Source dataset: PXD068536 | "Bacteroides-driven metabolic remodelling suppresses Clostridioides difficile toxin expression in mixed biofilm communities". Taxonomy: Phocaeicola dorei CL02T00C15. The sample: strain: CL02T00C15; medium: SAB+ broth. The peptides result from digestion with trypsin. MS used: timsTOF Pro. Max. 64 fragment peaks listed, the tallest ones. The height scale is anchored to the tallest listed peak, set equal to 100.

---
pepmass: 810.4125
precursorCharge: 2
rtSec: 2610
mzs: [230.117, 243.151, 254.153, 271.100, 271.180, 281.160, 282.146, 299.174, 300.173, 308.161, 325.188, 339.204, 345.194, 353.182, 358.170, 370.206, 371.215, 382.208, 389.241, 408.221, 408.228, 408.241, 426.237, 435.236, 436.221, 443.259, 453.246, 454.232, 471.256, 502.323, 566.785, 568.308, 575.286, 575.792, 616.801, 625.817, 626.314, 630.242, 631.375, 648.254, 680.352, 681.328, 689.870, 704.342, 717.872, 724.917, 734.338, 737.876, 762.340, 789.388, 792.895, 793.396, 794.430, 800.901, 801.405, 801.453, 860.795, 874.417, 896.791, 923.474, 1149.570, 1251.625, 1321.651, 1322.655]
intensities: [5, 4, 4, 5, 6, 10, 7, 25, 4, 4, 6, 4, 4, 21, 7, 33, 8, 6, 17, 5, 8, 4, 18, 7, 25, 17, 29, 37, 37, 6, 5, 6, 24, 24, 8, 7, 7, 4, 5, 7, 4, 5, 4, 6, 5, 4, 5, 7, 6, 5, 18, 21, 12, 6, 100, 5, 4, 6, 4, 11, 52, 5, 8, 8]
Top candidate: QGLATPEEYEILEK
Probability: 0.99
Mods: none
Theoretical neutral mass: 1618.8090 Da
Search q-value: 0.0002
Protein match: Phosphoribosylaminoimidazole-succinocarboxamide synthase (purC, A0A5C6LIW6)
Position in protein: 164-177
Observed mass: 1618.810 Da
Order not shown by the fragments: Q1-G2, L12-K14
Peak assignments:
| m/z | ion |
|---|---|
| 389.241 | y3 |
| 502.323 | y4 |
| 631.375 | y5 |
| 794.430 | y6 |
| 923.474 | y7 |
| 1149.570 | y9 |
| 575.286 | y9(2+) |
| 625.817 | y10(2+) |
| 1321.651 | y11 |
| 717.872 | y12(2+) |
| 299.174 | b3 |
| 370.206 | b4 |
| 471.256 | b5 |
| 568.308 | b6 |
| 616.801 | y10-18(2+) |
| 737.876 | y13-17(2+) |
| 281.160 | b3-18 |
| 282.146 | b3-17 |
| 353.182 | b4-17 |
| 453.246 | b5-18 |
| 454.232 | b5-17 |
| 271.180 | a3 |
| 443.259 | a5 |
| 801.405 | prec-18(2+) |
| 648.254 | PEEYE internal |
| 575.792 | y9(2+)+i |
| 626.314 | y10(2+)+i |
| 1322.655 | y11+i |